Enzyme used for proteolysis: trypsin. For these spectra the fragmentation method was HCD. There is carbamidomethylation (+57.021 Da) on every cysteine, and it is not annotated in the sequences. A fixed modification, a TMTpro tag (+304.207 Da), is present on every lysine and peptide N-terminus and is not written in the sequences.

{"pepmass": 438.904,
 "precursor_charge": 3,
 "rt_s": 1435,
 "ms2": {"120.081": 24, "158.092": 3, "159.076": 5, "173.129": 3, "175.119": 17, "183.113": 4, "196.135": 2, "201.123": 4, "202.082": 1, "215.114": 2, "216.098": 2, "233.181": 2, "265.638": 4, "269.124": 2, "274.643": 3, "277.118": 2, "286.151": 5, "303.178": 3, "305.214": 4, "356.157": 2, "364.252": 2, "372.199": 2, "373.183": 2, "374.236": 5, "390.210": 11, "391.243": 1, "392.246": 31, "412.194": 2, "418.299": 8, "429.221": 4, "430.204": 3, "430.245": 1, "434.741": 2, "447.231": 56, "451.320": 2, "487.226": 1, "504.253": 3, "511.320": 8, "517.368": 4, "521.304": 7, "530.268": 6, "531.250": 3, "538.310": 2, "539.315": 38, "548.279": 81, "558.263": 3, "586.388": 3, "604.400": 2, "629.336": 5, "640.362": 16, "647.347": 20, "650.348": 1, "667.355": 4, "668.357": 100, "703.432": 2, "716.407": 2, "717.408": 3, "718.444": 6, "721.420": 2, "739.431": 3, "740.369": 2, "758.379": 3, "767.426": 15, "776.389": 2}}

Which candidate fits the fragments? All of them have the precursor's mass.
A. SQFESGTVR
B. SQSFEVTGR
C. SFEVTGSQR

C
Matched ions (b and y): 2 for A, 2 for B and 12 for C.

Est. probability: 99%
Annotation: 120.08 -> F immonium | 158.09 -> y1-NH3 | 159.08 -> int TG | 173.13 -> int VT-CO | 175.12 -> y1 | 183.11 -> int VT-H2O | 201.12 -> int VT | 215.11 -> y4-H2O++ | 216.10 -> int SQ | 265.64 -> y5-H2O++ | 274.64 -> y5++ | 277.12 -> int FE | 286.15 -> y2-NH3 | 303.18 -> y2 | 305.21 -> cleaved tag | 364.25 -> a1 | 372.20 -> y3-H2O | 373.18 -> y3-NH3 | 390.21 -> y3 | 392.25 -> b1 | 429.22 -> y4-H2O | 430.20 -> y4-NH3 | 447.23 -> y4 | 511.32 -> a2 | 521.30 -> b2-H2O | 530.27 -> y5-H2O | 531.25 -> y5-NH3 | 539.32 -> b2 | 548.28 -> y5 | 629.34 -> y6-H2O | 640.36 -> a3 | 647.35 -> y6 | 650.35 -> b3-H2O | 668.36 -> b3 | 739.43 -> a4 | 758.38 -> y7-H2O | 767.43 -> b4 | 776.39 -> y7